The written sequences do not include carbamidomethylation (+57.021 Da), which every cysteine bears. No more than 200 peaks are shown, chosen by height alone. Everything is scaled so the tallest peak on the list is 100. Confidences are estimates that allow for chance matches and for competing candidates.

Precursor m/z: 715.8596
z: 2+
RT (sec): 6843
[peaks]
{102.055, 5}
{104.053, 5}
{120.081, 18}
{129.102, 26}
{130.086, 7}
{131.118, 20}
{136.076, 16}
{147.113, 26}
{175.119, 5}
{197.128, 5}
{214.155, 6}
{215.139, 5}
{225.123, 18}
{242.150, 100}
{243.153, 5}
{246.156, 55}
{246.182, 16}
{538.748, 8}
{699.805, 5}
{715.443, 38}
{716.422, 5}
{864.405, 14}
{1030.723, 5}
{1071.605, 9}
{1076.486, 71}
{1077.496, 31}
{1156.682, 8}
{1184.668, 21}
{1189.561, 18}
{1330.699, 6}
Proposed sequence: IQLPDMQMIDAR (90%)
Formula: C60H103N17O19S2; Calculated mass: 1429.7058 Da; Error: -0.8 ppm; Intensity explained: 59%; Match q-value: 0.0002; Protein match: Protein unc-112 (unc-112, Q18685); Residues: 98-109
Annotated peaks: b2 at 242.150, y9 at 1076.486, y2 at 246.156, y9 isotope at 1077.496, y10 at 1189.561, b2-NH3 at 225.123, y7 at 864.405, y9++ at 538.748, a2 at 214.155, b2 isotope at 243.153, y1 at 175.119, Imm-M at 104.053

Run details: Species of origin: Caenorhabditis elegans. Experimental condition: material: whole animals, neuronal proteins labelled by TurboID; genotype: pan-neuronal pkc-1(A160E) gain of function; pan-neuronal TurboID; time: young adult; extract: streptavidin-enriched proteins, total peptides. Cleaved with trypsin. Instrument used: Q Exactive HF. Fragmentation used: HCD.